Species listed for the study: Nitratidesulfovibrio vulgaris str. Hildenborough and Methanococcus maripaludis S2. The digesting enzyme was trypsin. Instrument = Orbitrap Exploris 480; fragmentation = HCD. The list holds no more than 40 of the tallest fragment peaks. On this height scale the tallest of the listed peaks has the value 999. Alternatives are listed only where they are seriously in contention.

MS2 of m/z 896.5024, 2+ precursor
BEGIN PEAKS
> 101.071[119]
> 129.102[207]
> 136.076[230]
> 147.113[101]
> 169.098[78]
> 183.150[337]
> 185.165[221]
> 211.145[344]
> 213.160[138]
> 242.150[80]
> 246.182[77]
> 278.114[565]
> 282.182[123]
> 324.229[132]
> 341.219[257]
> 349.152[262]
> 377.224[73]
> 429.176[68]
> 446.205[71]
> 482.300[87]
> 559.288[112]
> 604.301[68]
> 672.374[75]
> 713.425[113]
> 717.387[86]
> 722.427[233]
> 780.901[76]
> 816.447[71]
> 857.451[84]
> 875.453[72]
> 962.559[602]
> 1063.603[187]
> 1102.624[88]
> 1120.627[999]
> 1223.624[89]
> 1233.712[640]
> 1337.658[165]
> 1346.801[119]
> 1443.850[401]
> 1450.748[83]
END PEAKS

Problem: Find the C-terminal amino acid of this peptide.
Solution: The residue is lysine (K).

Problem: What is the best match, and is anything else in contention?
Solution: YNAPIIGTPYTLELVK - firm, 99%

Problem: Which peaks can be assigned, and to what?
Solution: y1 147.113, y2 246.182, y8 962.559, y9 1063.603, y10 1120.627, y11 1233.712, y12 1346.801, y13 1443.850, y13^2+ 722.427, b2 278.114, b3 349.152, b4 446.205, b5 559.288, b6 672.374, y1-H2O 129.102, y10-H2O 1102.624, y13-H2O^2+ 713.425, b4-NH3 429.176, AP internal 169.098, PI-CO internal 183.150, LV-CO internal 185.165, PI internal 211.145, LV internal 213.160, API internal 282.182, PII internal 324.229, PIIGT internal 482.300, PYTLE internal 604.301, PYTLEL internal 717.387, immonium Y 136.076

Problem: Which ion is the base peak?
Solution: That peak, m/z 1120.627, is y10: the last 10 residues (GTPYTLELVK), charge 1+.

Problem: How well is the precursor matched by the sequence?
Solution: Theoretical m/z 896.4982; mass error +4.7 ppm.